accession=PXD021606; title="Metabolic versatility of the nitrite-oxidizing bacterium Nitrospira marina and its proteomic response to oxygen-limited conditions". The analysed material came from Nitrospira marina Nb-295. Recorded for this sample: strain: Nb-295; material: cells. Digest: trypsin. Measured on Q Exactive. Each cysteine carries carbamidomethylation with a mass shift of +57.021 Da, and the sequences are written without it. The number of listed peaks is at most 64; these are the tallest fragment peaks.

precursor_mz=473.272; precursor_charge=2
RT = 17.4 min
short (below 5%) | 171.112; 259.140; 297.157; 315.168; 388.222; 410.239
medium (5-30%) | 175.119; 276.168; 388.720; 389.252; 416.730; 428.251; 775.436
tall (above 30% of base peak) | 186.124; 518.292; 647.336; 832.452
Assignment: none found
Precursor neutral mass: 944.529 Da